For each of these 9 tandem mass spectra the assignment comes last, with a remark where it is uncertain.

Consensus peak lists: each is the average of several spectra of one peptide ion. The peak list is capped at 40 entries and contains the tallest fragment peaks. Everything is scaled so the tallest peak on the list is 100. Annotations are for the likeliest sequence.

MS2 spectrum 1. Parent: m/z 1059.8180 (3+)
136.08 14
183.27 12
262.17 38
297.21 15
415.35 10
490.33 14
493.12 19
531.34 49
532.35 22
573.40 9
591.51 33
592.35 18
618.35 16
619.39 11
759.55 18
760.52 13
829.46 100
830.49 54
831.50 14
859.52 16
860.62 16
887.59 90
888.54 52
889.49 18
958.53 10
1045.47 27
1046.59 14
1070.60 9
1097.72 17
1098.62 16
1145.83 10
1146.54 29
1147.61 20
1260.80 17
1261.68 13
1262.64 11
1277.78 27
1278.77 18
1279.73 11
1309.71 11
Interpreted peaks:
y2 +SR: 262.17
y5 +PGD: 531.34
y6 +S: 618.35
y8 +PN: 829.46
y8^2: 415.35
y9 +E: 958.53
y10 +S: 1045.47
y11 +T: 1146.54
y12 +Y: 1309.71
y21^2: 1145.83
b4: 490.33
b5 +T: 591.51
b7 +PA: 759.55
b5-H2O: 573.40
Imm-Y: 136.08
y5 isotope: 532.35
y8 isotope: 830.49
y10 isotope: 1046.59
y11 isotope: 1147.61
Peptide call: RYAVTPAQ[Deamidated]PLYGTGYDNYTSEPNSPGDSR
Conf.: medium
Runners-up: RYAVTPAQPLYGTGYDN[Deamidated]YTSEPNSPGDSR, very low
Positional isomers that this scan does not fully resolve.

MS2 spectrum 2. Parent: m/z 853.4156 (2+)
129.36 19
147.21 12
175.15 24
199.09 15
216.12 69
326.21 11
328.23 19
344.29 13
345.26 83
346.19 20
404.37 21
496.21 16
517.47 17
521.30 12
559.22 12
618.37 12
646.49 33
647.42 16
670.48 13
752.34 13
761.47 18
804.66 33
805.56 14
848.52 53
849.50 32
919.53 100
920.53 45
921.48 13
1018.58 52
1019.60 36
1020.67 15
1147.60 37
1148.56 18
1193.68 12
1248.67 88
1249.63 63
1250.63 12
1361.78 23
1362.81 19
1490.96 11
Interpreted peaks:
y1 +R: 175.15
y3 +TQ: 404.37
y4 +I: 517.47
y5 +E: 646.49
y6 +D: 761.47
y7 +S: 848.52
y8 +A: 919.53
y9 +V: 1018.58
y10 +E: 1147.60
y11 +T: 1248.67
y12 +I: 1361.78
y13 +E: 1490.96
b2 +SQ: 216.12
b3 +E: 345.26
b5 +IT: 559.22
b2-NH3: 199.09
b3-NH3: 328.23
b6-H2O: 670.48
y5 isotope: 647.42
y7 isotope: 849.50
y8 isotope: 920.53
y9 isotope: 1019.60
y10 isotope: 1148.56
y11 isotope: 1249.63
y12 isotope: 1362.81
Peptide call: SQEITEVASDEITQR
Conf.: high
Runners-up: none found
Order not fixed by the main ion series: S1-Q2, T13-Q14

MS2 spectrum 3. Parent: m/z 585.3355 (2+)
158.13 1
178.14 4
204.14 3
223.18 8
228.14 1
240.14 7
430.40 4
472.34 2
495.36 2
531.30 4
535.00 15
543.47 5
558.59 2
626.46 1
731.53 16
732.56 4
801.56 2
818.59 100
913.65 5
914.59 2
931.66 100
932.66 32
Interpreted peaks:
y4: 430.40
y5 +L: 543.47
y7 +ST: 731.53
y8 +S: 818.59
y9 +I: 931.66
y10^2 +H: 535.00
y1-NH3: 158.13
y6-H2O: 626.46
y8-NH3: 801.56
y9-H2O: 913.65
y7 isotope: 732.56
y9 isotope: 932.66
Peptide call: THISSTLAALR
Conf.: high
Runners-up: none found
Order not fixed by the main ion series: S5-T6, A8-R11

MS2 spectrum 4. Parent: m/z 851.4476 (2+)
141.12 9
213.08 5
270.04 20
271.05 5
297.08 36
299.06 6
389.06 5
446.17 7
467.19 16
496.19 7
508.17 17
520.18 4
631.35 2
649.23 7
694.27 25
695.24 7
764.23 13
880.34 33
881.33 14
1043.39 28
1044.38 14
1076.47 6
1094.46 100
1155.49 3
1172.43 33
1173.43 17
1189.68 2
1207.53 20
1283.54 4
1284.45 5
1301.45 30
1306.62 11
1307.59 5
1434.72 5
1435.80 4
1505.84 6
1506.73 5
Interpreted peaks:
y4: 446.17
y10: 1094.46
y11 +I: 1207.53
y12 +V: 1306.62
y14 +GA: 1434.72
y15 +A: 1505.84
y10-H2O: 1076.47
y11-H2O: 1189.68
a4: 297.08
a6: 467.19
y12 isotope: 1307.59
y14 isotope: 1435.80
y15 isotope: 1506.73
Peptide call: VPAGAVIPFGSMEDALK
Conf.: fairly high
Runners-up: none found
Order not fixed by the main ion series: V1-P2, G4-A5, P8-E13, D14-K17

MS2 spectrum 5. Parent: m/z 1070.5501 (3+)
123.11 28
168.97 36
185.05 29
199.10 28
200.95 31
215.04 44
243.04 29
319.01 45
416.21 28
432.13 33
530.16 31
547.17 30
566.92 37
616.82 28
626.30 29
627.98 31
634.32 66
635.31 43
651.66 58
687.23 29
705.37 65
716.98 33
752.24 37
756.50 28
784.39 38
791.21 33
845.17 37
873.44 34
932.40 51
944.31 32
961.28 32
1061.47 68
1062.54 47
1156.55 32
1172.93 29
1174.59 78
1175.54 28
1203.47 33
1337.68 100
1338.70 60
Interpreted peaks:
y3 +GSR: 319.01
y4 +L: 432.13
y6 +TT: 634.32
y7 +A: 705.37
y9 +NL: 932.40
y10 +E: 1061.47
y11 +L: 1174.59
y12 +Y: 1337.68
b2 +TL: 215.04
b7: 791.21
b9 +VA: 961.28
b13: 1203.47
b16^2 +VEA: 752.24
y7-H2O: 687.23
b9-NH3: 944.31
y10 isotope: 1062.54
y11 isotope: 1175.54
y12 isotope: 1338.70
Peptide call: TLESNM[Oxidation]VVAGGGAVEAALSVYLENLATTLGSR
Conf.: fairly high
Runners-up: none found
Order not fixed by the main ion series: T1-L2, E3-V7, V8-A9, G10-A13, V14-A16, A17-V20, N24-L25, G30-R32

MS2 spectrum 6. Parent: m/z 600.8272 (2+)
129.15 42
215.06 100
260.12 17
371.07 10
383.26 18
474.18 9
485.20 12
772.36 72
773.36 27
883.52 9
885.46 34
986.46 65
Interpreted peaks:
y8: 772.36
y9 +I: 885.46
y10 +T: 986.46
b2 +TL: 215.06
y1-H2O: 129.15
y10-H2O^2 or y10-NH3^2: 485.20
y8 isotope: 773.36
Peptide call: TLTIEVAGDPGK
Conf.: fairly high
Runners-up: none found
Order not fixed by the main ion series: T1-L2, E5-K12

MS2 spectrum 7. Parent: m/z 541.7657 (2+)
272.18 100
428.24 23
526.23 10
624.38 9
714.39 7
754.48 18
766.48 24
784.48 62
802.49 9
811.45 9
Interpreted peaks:
y4: 526.23
y4-H3PO4: 428.24
y8-H3PO4: 784.48
y2 or b3: 272.18
y7 or b8: 811.45
Peptide call: SIAATLSS[Phospho]PR
Conf.: medium
Runners-up: SIAATLS[Phospho]SPR, very low
Positional isomers that this scan does not fully resolve.

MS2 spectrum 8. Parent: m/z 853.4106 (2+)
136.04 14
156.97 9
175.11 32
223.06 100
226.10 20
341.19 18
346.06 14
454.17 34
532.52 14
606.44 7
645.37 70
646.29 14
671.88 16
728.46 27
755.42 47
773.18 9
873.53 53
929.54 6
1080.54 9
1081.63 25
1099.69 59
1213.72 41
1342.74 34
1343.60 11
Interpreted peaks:
y1 +R: 175.11
y5: 645.37
y7 +LD: 873.53
y10 +DPQ: 1213.72
y11 +E: 1342.74
y11^2: 671.88
y12^2 +I: 728.46
y9-H2O: 1080.54
y9-NH3: 1081.63
b8-NH3: 929.54
a2: 223.06
Imm-Y: 136.04
y5 isotope: 646.29
y11 isotope: 1343.60
Peptide call: SYIEDPQLDKNNNR
Conf.: fairly high
Runners-up: none found
Order not fixed by the main ion series: S1-Y2, D5-Q7, L8-D9, K10-N13

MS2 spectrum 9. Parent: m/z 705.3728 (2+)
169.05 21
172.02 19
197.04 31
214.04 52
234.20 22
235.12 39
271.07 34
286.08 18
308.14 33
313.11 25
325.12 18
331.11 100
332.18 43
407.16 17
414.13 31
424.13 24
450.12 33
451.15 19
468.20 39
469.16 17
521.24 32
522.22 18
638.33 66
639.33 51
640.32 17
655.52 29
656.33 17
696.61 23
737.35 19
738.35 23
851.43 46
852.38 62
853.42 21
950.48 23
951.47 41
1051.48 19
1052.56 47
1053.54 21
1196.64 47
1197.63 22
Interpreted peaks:
y2 +SK: 234.20
y3 +P: 331.11
y4 +H: 468.20
y6 +GI: 638.33
y7 +V: 737.35
y8 +N[Deamidated]: 852.38
y9 +V: 951.47
y10 +T: 1052.56
y12 +GS: 1196.64
b2 +VN: 214.04
b3 +G: 271.07
y3-H2O: 313.11
b2-NH3: 197.04
a11: 1051.48
precursor-H2O^2: 696.61
y8 isotope: 853.42
y10 isotope: 1053.54
y12 isotope: 1197.63
Peptide call: VNGSTVN[Deamidated]VGIHPSK
Conf.: high
Runners-up: none found
Order not fixed by the main ion series: V1-N2, G9-I10, S13-K14

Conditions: Derived from Zea mays. Note that fragmentation was by HCD. The fragment scans are low resolution (about ±0.5 m/z).